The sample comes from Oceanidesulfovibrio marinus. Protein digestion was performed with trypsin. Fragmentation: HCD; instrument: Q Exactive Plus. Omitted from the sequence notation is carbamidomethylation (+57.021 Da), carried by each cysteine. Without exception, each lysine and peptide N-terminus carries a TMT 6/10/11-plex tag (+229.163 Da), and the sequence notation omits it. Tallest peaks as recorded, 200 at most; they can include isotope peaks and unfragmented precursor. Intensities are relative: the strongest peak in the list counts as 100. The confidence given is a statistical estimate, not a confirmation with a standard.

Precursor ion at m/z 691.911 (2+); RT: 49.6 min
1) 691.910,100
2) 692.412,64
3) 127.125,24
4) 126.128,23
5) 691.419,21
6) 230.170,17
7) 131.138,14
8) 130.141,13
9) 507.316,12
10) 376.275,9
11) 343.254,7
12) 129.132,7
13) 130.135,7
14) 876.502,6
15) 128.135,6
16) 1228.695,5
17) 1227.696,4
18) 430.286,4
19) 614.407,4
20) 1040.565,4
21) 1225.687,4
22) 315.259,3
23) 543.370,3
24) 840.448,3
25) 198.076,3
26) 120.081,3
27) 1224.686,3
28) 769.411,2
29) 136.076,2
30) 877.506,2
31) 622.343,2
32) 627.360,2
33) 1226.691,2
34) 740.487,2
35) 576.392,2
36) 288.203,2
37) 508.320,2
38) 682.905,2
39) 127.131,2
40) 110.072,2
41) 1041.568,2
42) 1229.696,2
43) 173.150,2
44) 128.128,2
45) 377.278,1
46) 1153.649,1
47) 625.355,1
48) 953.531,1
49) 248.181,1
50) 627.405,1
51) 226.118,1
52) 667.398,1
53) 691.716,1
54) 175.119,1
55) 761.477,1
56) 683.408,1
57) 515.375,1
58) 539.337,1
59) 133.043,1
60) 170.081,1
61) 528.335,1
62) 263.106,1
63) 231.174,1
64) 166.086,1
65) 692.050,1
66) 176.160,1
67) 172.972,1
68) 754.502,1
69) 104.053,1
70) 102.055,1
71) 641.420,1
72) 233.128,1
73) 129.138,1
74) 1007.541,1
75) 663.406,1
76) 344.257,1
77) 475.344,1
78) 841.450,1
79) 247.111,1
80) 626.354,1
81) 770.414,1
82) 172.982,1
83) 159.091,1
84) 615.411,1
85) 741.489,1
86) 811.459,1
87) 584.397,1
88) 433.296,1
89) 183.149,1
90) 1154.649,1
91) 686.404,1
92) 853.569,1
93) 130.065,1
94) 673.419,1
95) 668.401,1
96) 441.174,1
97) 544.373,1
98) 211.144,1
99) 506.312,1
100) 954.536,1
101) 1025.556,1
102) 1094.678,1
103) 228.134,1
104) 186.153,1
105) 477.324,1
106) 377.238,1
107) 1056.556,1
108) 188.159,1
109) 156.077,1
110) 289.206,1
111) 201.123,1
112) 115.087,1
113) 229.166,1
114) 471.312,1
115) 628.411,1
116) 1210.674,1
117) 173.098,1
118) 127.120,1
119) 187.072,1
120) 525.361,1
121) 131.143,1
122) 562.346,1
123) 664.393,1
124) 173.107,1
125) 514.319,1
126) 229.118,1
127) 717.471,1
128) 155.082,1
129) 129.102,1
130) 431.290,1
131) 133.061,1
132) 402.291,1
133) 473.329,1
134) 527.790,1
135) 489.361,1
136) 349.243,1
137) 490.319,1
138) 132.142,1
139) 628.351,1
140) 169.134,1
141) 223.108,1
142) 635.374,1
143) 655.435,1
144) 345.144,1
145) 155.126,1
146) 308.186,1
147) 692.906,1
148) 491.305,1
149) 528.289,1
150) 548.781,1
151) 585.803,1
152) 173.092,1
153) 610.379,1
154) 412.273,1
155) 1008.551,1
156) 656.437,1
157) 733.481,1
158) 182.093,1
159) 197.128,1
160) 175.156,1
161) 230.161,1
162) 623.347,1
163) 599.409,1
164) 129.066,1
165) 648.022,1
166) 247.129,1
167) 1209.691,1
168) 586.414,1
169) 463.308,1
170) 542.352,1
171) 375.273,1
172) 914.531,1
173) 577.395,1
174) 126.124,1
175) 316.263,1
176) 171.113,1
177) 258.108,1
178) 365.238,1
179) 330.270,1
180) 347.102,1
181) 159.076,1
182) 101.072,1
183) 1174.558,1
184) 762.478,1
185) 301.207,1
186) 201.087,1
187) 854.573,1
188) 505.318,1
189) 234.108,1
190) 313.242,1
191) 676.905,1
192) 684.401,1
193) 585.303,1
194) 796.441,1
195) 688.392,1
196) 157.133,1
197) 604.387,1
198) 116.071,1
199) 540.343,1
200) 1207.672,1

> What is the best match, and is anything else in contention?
{"LSLAFDMK": 0.99}

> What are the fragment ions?
- 104.053: imm. M
- 120.081: imm. F
- 126.124: tag reporter
- 126.128: tag reporter
- 127.120: tag reporter
- 127.125: tag reporter
- 127.131: tag reporter
- 128.128: tag reporter
- 128.135: tag reporter
- 129.132: tag reporter
- 129.138: tag reporter
- 130.135: tag reporter
- 130.141: tag reporter
- 131.138: tag reporter
- 131.143: tag reporter
- 132.142: tag reporter M+1
- 201.123: int(SL)
- 230.170: cleaved tag
- 231.174: cleaved tag M+1
- 315.259: a1
- 316.263: a1 M+1
- 343.254: b1
- 344.257: b1 M+1
- 376.275: y1
- 377.278: y1 M+1
- 402.291: a2
- 412.273: b2-H2O
- 430.286: b2
- 431.290: b2 M+1
- 507.316: y2
- 508.320: y2 M+1
- 515.375: a3
- 525.361: b3-H2O
- 543.370: b3
- 544.373: b3 M+1
- 586.414: a4
- 614.407: b4
- 615.411: b4 M+1
- 622.343: y3
- 623.347: y3 M+1
- 682.905: precursor-H2O++
- 683.408: precursor-H2O++ M+1
- 691.910: precursor++
- 692.412: precursor++ M+1
- 733.481: a5
- 761.477: b5
- 762.478: b5 M+1
- 769.411: y4
- 770.414: y4 M+1
- 840.448: y5
- 841.450: y5 M+1
- 876.502: b6
- 877.506: b6 M+1
- 953.531: y6
- 954.536: y6 M+1
- 1007.541: b7
- 1008.551: b7 M+1
- 1040.565: y7
- 1041.568: y7 M+1

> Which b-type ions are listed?
b1, b2, b3, b4, b5, b6 and b7.

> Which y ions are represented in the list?
y1, y2, y3, y4, y5, y6 and y7.

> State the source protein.
Uncharacterized protein (E8L03_10545, A0ABX6NGD6), residues 165 to 172.